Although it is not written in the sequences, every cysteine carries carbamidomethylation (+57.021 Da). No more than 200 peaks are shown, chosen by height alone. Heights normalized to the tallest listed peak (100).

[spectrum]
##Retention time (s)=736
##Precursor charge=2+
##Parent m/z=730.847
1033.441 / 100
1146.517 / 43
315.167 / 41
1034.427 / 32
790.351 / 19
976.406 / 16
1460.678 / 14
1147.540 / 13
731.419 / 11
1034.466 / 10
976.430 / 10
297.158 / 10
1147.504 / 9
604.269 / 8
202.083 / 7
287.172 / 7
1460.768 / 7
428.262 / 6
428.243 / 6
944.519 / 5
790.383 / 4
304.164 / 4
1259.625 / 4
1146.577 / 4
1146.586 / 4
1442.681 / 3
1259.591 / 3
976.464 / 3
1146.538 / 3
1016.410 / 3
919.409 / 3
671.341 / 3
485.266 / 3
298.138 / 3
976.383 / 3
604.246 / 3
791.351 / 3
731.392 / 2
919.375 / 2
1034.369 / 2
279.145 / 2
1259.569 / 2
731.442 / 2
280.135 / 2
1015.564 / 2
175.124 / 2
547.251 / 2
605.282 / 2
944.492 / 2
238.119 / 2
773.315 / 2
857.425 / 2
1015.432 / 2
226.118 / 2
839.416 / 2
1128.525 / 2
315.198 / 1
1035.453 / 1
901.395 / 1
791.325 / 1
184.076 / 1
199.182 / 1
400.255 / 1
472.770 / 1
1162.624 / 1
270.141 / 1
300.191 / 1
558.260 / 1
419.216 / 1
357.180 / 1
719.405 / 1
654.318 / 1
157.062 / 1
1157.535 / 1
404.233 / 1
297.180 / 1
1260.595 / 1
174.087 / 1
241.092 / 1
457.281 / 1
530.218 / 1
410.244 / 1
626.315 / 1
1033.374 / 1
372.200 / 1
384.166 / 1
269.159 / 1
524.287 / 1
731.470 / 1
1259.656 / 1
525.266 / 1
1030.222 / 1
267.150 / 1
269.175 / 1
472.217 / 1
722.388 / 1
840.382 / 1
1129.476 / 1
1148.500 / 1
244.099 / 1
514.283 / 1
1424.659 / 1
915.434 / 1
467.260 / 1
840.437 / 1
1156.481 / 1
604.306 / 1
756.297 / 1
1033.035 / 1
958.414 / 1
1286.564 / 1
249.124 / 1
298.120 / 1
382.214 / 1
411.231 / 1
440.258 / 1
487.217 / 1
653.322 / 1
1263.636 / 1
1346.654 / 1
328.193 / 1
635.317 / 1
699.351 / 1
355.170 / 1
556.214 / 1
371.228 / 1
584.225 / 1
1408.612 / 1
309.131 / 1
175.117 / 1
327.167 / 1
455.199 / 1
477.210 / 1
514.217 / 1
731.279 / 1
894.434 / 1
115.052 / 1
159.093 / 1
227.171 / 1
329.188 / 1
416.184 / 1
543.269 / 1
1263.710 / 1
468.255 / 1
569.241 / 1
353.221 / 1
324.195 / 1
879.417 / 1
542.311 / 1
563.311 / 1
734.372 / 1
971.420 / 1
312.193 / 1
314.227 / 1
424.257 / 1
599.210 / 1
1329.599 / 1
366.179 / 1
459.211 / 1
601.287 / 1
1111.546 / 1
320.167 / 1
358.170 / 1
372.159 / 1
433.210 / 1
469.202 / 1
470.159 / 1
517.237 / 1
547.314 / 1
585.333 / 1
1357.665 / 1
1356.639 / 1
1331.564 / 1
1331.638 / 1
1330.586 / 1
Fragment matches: 175.117: y1, 304.164: y2, 433.210: y3, 547.251: y4, 604.269: y5, 790.351: y6, 919.375: y7, 976.406: y8, 1033.441: y9, 1146.517: y10, 1259.591: y11, 1346.654: y12, 202.083: b2, 315.167: b3, 428.243: b4, 485.266: b5, 671.341: b7, 857.425: b8, 1157.535: b11, 1286.564: b12, 416.184: y3-NH3, 530.218: y4-NH3, 773.315: y6-NH3, 901.395: y7-H2O, 958.414: y8-H2O, 1015.432: y9-H2O, 1016.410: y9-NH3, 1128.525: y10-H2O, 1129.476: y10-NH3, 1329.599: y12-NH3, 184.076: b2-H2O, 297.158: b3-H2O, 298.138: b3-NH3, 410.244: b4-H2O, 411.231: b4-NH3, 467.260: b5-H2O, 468.255: b5-NH3, 524.287: b6-H2O, 525.266: b6-NH3, 653.322: b7-H2O, 654.318: b7-NH3, 839.416: b8-H2O, 840.382: b8-NH3, 174.087: a2, 287.172: a3, 400.255: a4, 457.281: a5, 1460.678: precursor, 115.052: GG internal, 357.180: IGGE internal, 371.228: SLIG internal, 159.093: immonium W, 791.351: y6 M+1, 1260.595: y11 M+1
Hits:
* NSLIGGEWGNEER (prob. 99%)
PTMs: none; Monoisotopic mass: 1459.6692 Da; Share of listed intensity explained: 59%; Bonds covered: 12 of 12; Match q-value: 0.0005; Neutral mass: 1459.679 Da

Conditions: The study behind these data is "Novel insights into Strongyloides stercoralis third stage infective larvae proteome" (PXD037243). Organism: Strongyloides stercoralis. Cleavage enzyme: trypsin. Acquisition was done on TripleTOF 5600.